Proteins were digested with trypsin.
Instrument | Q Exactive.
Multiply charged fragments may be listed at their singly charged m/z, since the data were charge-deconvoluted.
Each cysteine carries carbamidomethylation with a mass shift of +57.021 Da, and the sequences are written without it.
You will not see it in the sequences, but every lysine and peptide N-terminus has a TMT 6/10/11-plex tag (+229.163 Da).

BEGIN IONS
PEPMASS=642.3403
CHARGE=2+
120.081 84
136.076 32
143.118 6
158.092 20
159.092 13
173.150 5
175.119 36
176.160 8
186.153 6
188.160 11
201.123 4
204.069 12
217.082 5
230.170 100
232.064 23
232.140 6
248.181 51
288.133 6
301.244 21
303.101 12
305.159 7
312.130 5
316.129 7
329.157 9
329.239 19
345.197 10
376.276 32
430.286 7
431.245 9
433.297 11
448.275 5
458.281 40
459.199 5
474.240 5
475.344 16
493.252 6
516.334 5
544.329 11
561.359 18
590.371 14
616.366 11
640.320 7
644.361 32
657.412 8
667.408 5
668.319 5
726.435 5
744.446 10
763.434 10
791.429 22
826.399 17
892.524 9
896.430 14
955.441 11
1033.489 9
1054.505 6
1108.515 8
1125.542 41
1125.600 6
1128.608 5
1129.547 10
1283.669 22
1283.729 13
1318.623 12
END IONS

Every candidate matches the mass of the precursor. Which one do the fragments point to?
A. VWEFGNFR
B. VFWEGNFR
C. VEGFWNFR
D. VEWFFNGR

VEWFFNGR, candidate D.

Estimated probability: 0.99
Peak annotations: y1+ (175.12), y2+ (232.14), y4+ (493.25), y5+ (640.32), y6+ (826.40), y7+ (955.44), b1+ (329.24), b2+ (458.28), b3+ (644.36), b4+ (791.43), y1-NH3+ (158.09), y3-NH3+ (329.16), a1+ (301.24), a2+ (430.29), a3+ (616.37), a4+ (763.43), p+ (1283.67), imm. F (120.08), imm. W (159.09), intact tag (230.17)